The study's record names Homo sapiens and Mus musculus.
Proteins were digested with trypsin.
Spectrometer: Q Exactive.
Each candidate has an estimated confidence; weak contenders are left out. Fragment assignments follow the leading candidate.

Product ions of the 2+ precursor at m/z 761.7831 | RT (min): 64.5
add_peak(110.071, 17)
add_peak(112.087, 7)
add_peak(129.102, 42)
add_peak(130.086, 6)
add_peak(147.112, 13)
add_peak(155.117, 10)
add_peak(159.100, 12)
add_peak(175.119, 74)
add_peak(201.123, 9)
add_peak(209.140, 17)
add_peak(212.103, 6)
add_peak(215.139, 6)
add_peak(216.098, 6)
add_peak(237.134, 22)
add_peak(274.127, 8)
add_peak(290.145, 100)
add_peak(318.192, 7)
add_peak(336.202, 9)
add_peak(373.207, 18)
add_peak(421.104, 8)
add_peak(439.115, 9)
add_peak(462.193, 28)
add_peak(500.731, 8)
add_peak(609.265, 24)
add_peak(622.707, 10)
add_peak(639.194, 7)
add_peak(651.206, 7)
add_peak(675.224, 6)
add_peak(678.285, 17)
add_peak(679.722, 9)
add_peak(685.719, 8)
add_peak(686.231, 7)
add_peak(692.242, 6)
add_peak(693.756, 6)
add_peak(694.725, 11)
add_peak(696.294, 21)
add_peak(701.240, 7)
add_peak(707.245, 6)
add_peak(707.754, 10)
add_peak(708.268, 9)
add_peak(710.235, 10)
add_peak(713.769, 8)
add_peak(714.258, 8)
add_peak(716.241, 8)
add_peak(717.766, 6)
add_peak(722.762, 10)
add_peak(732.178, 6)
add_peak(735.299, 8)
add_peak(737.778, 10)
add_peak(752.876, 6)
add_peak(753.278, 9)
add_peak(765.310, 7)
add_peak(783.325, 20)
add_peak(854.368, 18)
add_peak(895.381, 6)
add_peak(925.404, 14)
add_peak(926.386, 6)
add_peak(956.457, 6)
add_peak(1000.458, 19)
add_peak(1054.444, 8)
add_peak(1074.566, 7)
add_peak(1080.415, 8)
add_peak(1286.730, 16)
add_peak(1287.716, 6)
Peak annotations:
175.119 → y1 +R
290.145 → y2 +D
462.193 → y4 +GD
609.265 → y5 +F
696.294 → y6 +S
783.325 → y7 +S
854.368 → y8 +A
925.404 → y9 +A
201.123 → b2 +LS
678.285 → y6-H2O
765.310 → y7-H2O
216.098 → internal SQ
112.087 → R-NH3 immonium
Ranked matches:
#1 LSSQEAASSFGDDR, carrying an iron(III) ion in place of three protons (+52.911 Da) at an undetermined site (90%)